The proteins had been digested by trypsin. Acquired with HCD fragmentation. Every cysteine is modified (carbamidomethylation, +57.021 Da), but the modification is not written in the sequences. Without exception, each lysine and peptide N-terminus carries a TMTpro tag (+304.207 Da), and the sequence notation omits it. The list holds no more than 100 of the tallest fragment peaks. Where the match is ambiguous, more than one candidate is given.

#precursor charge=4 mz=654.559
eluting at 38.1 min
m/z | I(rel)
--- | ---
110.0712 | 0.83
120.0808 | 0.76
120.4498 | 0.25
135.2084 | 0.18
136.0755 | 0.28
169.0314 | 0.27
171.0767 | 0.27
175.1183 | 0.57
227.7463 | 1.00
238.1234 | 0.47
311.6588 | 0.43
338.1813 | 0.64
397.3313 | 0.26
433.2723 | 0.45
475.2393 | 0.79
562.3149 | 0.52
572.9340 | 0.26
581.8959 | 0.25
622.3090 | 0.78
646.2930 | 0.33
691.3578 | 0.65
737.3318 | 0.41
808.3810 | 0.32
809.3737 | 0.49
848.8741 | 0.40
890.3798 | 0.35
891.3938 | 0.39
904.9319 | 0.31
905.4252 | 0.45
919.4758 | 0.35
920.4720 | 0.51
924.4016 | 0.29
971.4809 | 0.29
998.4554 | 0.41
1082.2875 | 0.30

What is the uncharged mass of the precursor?
Evaluating 4 × (m/z − 1.00728) gives 2614.207 Da.

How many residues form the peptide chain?
Residues: 20.

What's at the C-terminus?
That is arginine (R).

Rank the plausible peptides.
QEEIDYRPDGGAGDADFHYR (prob. 0.99)

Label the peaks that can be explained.
y1 175.1183
y2 338.1813
y3 475.2393
y3²⁺ 238.1234
y4 622.3090
y4²⁺ 311.6588
y5 737.3318
y6 808.3810
y15²⁺ 848.8741
b1 433.2723
b2 562.3149
b3 691.3578
b5 919.4758
immonium H 110.0712
immonium F 120.0808
immonium Y 136.0755

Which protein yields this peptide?
Chloride channel CLIC-like protein 1 (CLCC1, Q96S66), residues 382 to 401.